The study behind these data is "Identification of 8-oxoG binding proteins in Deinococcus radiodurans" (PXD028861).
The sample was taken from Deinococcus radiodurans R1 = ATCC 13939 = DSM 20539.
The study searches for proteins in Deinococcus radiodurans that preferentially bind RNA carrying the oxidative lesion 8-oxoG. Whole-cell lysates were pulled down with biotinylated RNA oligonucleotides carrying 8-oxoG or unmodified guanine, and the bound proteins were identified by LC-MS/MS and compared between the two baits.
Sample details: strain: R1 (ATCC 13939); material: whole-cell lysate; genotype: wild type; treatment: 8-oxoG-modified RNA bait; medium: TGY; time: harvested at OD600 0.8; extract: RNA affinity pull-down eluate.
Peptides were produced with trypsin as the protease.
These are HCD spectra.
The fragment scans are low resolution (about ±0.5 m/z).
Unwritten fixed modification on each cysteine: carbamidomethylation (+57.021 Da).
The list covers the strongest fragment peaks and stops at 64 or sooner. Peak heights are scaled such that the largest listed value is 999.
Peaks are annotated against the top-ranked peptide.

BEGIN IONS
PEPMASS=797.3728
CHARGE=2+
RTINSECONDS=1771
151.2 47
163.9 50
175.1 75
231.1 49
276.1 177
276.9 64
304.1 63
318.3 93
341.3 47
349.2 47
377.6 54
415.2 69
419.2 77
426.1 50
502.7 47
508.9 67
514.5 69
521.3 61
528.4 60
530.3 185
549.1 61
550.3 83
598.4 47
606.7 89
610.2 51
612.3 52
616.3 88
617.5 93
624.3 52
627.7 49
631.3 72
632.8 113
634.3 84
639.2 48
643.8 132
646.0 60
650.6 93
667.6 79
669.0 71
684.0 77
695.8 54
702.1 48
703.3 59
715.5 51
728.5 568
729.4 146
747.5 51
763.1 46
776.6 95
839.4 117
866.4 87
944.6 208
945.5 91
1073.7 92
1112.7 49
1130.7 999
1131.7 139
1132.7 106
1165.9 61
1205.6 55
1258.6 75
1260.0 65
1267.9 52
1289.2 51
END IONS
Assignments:
* 175.1 = y(1)
* 304.1 = y(2)
* 530.3 = y(4)
* 631.3 = y(5)
* 728.5 = y(6)
* 944.6 = y(8)
* 1073.7 = y(9)
* 1130.7 = y(10)
* 1258.6 = y(11)
* 521.3 = b(5)
* 650.6 = b(6)
* 866.4 = b(8)
* 415.2 = y(3)-H2O
* 839.4 = y(7)-H2O
* 1112.7 = y(10)-H2O
* 318.3 = b(3)-H2O
* 729.4 = y(6) iso1
* 1131.7 = y(10) iso1
Leading candidate: TSFKGESEPTPEER
Match probability: 0.99
Lower-ranked matches: -
Modified residues: none | Elemental formula: C67H104N18O27 | Calculated monoisotopic mass: 1592.7318 Da | Precursor mass error: -0.5 ppm | Share of listed intensity explained: 51% | Backbone bonds with an ion: 9 of 13 | Taxon: Deinococcus radiodurans | Observed mass: 1592.731 Da | Stretches of unproven order: T1-F3, S7-E8, P11-E12